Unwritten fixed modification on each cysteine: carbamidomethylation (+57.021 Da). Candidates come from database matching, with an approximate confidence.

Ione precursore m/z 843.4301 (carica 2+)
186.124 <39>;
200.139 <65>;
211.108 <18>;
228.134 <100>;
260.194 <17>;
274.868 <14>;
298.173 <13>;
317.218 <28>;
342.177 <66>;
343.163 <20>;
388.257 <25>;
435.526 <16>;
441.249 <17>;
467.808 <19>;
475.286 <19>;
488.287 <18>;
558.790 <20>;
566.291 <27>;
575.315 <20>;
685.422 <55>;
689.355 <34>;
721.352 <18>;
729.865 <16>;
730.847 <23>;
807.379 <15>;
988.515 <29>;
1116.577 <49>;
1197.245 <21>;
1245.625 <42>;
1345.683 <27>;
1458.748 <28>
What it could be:
#1 NLNVEGAGNKNSNNLK [0.99]
Formula: C68H116N24O26; Calculated mass: 1684.8493 Da; Explained intensity: 63%; Bonds covered: 9 of 15; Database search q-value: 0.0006; Precursor neutral mass: 1684.846 Da
What each peak is: 260.194: y2 | 488.287: y4 | 575.315: y5 | 689.355: y6 | 988.515: y9 | 1116.577: y11 | 558.790: y11++ | 1245.625: y12 | 1458.748: y14 | 729.865: y14++ | 228.134: b2 | 342.177: b3 | 441.249: b4 | 721.352: y14-NH3++ | 211.108: b2-NH3 | 200.139: a2 | 343.163: internal NVE

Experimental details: The sample: organism: Plasmodium falciparum. The sample was digested using trypsin. Note that fragmentation was by HCD.